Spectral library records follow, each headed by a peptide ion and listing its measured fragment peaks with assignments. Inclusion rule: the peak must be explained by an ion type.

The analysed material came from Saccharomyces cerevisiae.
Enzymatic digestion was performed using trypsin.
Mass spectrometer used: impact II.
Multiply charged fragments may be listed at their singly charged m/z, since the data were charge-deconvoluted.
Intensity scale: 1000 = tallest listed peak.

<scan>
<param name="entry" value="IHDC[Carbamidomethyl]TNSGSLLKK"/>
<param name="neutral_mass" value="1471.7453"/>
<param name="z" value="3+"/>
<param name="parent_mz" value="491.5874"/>
<peakList>
<peak mz="275.209" intensity="1000" assignment="y2"/>
<peak mz="371.157" intensity="450" assignment="b6++"/>
<peak mz="388.296" intensity="389" assignment="y3"/>
<peak mz="588.411" intensity="384" assignment="y5"/>
<peak mz="846.508" intensity="234" assignment="y8"/>
<peak mz="1089.592" intensity="579" assignment="y10-H2O"/>
<peak mz="1107.604" intensity="534" assignment="y10"/>
<peak mz="1359.672" intensity="451" assignment="y12"/>
</peakList>
</scan>
How sure: high